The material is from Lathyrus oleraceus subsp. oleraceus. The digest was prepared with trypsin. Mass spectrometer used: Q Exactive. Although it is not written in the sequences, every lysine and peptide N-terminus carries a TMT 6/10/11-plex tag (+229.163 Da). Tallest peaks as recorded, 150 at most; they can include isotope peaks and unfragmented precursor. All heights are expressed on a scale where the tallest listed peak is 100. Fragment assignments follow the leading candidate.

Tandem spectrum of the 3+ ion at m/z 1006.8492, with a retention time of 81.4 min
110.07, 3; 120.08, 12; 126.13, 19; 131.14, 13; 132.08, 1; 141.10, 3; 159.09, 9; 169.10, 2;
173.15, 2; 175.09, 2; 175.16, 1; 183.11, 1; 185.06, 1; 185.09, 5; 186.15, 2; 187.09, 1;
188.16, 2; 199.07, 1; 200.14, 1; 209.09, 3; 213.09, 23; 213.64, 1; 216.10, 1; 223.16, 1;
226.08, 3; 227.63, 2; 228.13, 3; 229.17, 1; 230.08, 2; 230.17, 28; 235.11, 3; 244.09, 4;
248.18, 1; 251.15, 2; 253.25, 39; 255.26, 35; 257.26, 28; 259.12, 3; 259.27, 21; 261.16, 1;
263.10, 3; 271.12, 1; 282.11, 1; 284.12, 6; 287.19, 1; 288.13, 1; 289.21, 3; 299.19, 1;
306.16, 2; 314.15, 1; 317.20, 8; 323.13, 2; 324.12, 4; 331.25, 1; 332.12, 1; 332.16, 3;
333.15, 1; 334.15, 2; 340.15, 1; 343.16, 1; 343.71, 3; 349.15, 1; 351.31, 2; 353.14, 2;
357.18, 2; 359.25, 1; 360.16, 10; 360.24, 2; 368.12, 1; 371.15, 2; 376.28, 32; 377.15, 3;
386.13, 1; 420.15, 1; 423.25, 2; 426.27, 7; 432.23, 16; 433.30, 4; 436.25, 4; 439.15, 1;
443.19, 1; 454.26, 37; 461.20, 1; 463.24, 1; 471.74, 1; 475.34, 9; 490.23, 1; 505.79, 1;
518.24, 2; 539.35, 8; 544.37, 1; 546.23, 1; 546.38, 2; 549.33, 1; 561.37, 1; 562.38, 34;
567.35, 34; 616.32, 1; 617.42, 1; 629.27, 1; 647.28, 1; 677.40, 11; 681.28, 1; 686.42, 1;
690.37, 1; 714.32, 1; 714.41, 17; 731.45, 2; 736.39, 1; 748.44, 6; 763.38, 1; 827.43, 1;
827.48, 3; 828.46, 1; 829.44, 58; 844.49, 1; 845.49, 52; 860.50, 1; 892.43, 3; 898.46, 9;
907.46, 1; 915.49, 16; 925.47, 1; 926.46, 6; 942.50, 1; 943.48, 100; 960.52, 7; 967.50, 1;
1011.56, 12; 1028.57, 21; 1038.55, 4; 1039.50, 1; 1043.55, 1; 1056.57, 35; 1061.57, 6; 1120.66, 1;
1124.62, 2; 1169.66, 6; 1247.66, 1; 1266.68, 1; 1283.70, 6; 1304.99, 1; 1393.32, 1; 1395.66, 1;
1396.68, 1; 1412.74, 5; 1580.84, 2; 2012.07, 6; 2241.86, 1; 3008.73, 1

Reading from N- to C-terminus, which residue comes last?
Residue: lysine (K).

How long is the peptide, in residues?
22 residues.

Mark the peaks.
y1+ +K (376.28), y2+ +V (475.34), y3+ +S (562.38), y4+ +D (677.40), y5+ +A (748.44), y6+ +P (845.49), y6++ (423.25), y7+ +D (960.52), y8+ +T (1061.57), y9+ +W (1247.66), b1+ +S (317.20), b2+ +H (454.26), b2++ (227.63), b3+ +L (567.35), b4+ +F (714.41), b5+ +D (829.44), b6+ +N (943.48), b7+ +I (1056.57), b8+ +I (1169.66), b9+ +N (1283.70), b10+ +E (1412.74), y1-NH3+ (359.25), y3-H2O+ (544.37), y6-H2O+ (827.48), y8-H2O+ (1043.55), b2-H2O+ (436.25), b3-H2O+ (549.33), b6-H2O+ (925.47), b6-NH3+ (926.46), b6-H2O++ (463.24), b7-H2O+ (1038.55), b9-NH3+ (1266.68), a1+ (289.21), a2+ (426.27), a3+ (539.35), a4+ (686.42), a6+ (915.49), a7+ (1028.57), internal PA-CO (141.10), internal PA (169.10), internal PD-CO (185.09), internal NI-CO (200.14), internal PD (213.09), internal NE-CO (216.10), internal HL-CO (223.16), internal NE-H2O (226.08), internal NI (228.13), internal DN (230.08), internal FD-CO (235.11), internal NE (244.09), internal HL (251.15), internal LF (261.16), internal FD (263.10), internal DPA (284.12), internal WT (288.13), internal FW-CO (306.16), internal FW (334.15), internal DNI (343.16), internal INE (357.18), internal PDF (360.16), internal PADS (371.15), internal FDN (377.15), internal LFDN (490.23), internal PDFW (546.23), internal PDFWT (647.28), imm H (110.07), imm F (120.08), imm W (159.09), intact tag (230.17), reporter ion (126.13), reporter ion (131.14)

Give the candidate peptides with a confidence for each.
SHLFDNIINEPDFWTDPADSVK 0.99

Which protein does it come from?
protein-serine/threonine phosphatase (KIW84_044255, A0A9D4XI04, Pisum sativum), residues 89 to 110.

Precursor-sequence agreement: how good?
Calc. m/z 1006.8465, error +2.7 ppm.

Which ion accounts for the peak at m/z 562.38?
The peak at m/z 562.38 is the ion y3+, which here means the last 3 residues (SVK), charge 1+.